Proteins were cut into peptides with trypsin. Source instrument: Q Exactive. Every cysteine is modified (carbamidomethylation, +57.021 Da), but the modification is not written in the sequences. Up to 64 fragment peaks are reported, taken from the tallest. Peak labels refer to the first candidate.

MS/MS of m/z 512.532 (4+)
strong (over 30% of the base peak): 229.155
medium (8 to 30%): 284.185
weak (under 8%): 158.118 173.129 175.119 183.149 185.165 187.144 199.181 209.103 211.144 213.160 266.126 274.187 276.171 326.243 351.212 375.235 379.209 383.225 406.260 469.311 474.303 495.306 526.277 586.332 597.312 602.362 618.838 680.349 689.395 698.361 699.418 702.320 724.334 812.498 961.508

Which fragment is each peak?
{"175.12": "y1", "274.19": "y2", "375.24": "y3", "474.30": "y4", "602.36": "y5", "689.40": "y6", "961.51": "y9", "618.84": "y11^2", "209.10": "b2", "266.13": "b3", "379.21": "b4", "526.28": "b5", "597.31": "b6", "698.36": "b7", "680.35": "b7-18", "351.21": "a4"}

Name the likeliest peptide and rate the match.
HAGIFATIFKGSQSQVTVR (prob. 99%)

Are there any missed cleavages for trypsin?
Yes: after K10 (1 in all).

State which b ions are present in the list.
b2, b3, b4, b5, b6 and b7.

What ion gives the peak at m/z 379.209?
Peak at m/z 379.209, assigned b4: the first 4 residues (HAGI), charge 1+.

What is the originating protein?
DUF4440 domain-containing protein (MXAN_4269, Q1D4H9), residues 80 to 98.